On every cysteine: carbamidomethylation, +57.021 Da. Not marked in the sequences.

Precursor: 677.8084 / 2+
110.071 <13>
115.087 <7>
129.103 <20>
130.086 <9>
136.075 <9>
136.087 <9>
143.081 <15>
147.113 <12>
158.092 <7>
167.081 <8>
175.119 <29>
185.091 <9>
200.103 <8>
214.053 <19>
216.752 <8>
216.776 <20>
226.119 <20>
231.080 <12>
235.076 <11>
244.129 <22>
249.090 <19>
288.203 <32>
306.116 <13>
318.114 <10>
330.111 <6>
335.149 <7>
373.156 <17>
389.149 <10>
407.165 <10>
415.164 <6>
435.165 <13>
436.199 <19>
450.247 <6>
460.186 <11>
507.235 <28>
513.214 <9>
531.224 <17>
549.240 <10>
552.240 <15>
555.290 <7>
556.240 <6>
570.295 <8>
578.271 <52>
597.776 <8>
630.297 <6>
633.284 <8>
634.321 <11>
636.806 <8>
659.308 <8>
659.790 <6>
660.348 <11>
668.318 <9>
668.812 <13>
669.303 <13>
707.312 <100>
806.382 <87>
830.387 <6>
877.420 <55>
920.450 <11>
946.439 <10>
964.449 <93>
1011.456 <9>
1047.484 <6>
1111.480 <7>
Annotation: y6 (707.312), y9 (964.449), y7 (806.382), y8 (877.420), y5 (578.271), y1 (175.119), y4 (507.235), b3 (244.129), b3-H2O (226.119), internal TM[Oxidation] (249.090), y3 (436.199), b4-H2O (373.156), b6-H2O (531.224), b2 (143.081), internal TM[Oxidation]-H2O (231.080), internal M[Oxidation]S (235.076), b5-H2O (460.186), y9-H2O (946.439), y12-H2O²⁺ (633.284), a2 (115.087), y10 (1111.480), y1-NH3 (158.092), y2 (335.149), b7-H2O (630.297), y10-CH4SO (1047.484)
Possible identities:
1) AATM[Oxidation]SAVEAATCR: 0.99
Modifications: oxidation on M4; Chemical formula: C52H91N17O21S2; Precursor mass error: +0.4 ppm; Explained intensity: 61%; Backbone bonds with an ion: 11 of 12; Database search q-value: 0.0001; Source protein: Pyrroline-5-carboxylate reductase 3 (Pycr3, Q9DCC4); Protein positions: 255-267; Measured neutral mass: 1353.602 Da; Residues whose order the peaks leave open: none

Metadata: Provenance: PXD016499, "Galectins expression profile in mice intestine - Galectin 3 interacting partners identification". Sample origin: Mus musculus. Recorded for this sample: strain: C57BL/6; material: jejunum enterocytes. Digestion: trypsin. Fragmentation: HCD.